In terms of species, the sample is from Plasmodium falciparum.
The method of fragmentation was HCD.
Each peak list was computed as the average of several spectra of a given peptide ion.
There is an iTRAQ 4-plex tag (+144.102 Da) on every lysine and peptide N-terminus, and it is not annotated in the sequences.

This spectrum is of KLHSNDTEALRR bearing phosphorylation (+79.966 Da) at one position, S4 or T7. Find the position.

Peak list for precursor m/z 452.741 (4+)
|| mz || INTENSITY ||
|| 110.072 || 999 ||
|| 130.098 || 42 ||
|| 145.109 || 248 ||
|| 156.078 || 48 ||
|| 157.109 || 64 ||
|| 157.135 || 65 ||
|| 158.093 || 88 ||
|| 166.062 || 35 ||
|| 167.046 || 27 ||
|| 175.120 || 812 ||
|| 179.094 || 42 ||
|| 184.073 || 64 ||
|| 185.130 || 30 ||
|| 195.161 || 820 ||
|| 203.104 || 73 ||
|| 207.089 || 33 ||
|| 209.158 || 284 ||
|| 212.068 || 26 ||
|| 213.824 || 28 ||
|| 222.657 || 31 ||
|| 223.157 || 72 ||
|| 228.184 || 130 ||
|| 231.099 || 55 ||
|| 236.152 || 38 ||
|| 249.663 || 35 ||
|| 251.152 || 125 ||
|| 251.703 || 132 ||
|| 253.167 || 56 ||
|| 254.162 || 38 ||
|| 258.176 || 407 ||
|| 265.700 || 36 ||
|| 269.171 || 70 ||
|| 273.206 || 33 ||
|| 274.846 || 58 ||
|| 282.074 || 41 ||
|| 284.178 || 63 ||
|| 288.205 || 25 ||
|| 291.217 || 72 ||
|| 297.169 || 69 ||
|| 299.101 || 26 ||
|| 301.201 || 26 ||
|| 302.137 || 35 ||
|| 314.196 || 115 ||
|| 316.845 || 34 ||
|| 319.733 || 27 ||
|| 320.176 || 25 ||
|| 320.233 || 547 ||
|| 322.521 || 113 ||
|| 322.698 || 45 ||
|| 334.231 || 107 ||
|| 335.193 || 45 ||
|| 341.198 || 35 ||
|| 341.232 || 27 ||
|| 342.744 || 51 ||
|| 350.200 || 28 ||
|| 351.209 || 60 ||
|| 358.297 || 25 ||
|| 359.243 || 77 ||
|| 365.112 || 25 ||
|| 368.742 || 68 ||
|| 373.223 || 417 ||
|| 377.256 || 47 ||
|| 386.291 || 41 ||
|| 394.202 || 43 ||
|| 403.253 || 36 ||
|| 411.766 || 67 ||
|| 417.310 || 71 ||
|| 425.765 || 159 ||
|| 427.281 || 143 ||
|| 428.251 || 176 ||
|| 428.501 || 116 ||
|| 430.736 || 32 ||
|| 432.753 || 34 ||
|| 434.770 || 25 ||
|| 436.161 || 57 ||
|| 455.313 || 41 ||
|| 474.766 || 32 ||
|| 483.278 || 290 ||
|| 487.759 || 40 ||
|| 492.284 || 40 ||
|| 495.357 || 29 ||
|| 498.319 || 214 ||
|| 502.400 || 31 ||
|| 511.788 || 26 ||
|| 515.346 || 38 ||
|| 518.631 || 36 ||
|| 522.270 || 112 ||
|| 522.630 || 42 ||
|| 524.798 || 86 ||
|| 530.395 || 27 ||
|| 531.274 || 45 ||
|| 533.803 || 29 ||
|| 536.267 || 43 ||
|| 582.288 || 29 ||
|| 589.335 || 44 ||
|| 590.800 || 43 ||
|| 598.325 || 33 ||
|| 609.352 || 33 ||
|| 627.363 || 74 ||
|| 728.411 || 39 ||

y6²⁺ at 373.223, y7²⁺ at 430.736 and y8²⁺ at 487.759: consistent with S4, not with T7. With the modification at S4, the peptide reads KLHS(ph)NDTEALRR.

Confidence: almost certain, 99%
Identified fragments: 110.07 imm. H, 145.11 cleaved tag, 157.11 y1-H2O, 157.14 internal-AL-CO, 158.09 y1-NH3, 175.12 y1, 185.13 internal-AL, 203.10 internal-TE-CO, 209.16 b1²⁺, 222.66 y3²⁺, 223.16 b3³⁺, 231.10 internal-TE, 249.66 y4-NH3²⁺, 251.15 internal-LH, 258.18 y4²⁺, 265.70 b2²⁺, 302.14 internal-TEA, 314.20 y2-NH3, 322.70 y5²⁺, 334.23 b3²⁺, 341.23 internal-ALR, 368.74 b4-H3PO4²⁺, 373.22 y6²⁺, 417.31 b1, 425.77 b5-H3PO4²⁺, 427.28 y3-NH3, 428.25 precursor-H3PO4⁴⁺, 428.50 precursor-H3PO4⁴⁺+i, 430.74 y7²⁺, 483.28 b6-H3PO4²⁺, 487.76 y8²⁺, 498.32 y4-NH3, 502.40 a2, 515.35 y4, 522.27 y9-H3PO4²⁺, 530.40 b2, 533.80 b7-H3PO4²⁺, 590.80 y10-H3PO4²⁺, 598.33 b8-H3PO4²⁺, 627.36 y5-NH3, 728.41 y6-NH3